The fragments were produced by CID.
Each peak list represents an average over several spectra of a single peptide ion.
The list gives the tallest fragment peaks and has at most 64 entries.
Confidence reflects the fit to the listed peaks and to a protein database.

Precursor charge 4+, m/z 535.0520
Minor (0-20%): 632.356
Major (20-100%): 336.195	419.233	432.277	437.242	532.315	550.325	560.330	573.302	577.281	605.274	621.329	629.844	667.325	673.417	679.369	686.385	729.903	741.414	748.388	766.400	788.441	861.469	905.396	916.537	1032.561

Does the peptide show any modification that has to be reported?
Negative.

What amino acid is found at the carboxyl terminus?
Lysine, K.

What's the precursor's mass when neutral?
Result 2136.179 Da; calc: (m/z − 1.00728) × 4.

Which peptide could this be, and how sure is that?
VHVTLESLLNDKDIQATIK (confident, 98%)

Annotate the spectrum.
y_4 432.277, y_5 560.330, y_6 673.417, y_7 788.441, y_8 916.537, y_10++ 573.302, y_11++ 629.844, y_12++ 686.385, y_13++ 729.903, b_3 336.195, b_4 437.242, b_5 550.325, b_6 679.369, b_7 766.400, y_11-NH3++ 621.329, b_4-H2O 419.233, b_5-H2O 532.315, b_7-H2O 748.388, b_8-H2O 861.469

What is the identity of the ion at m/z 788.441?
Ion: y_7. m/z: 788.441. Corresponds to the last 7 residues (DIQATIK), charge 1+.

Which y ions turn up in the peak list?
y4, y5, y6, y7, y8, y10, y11, y12 and y13.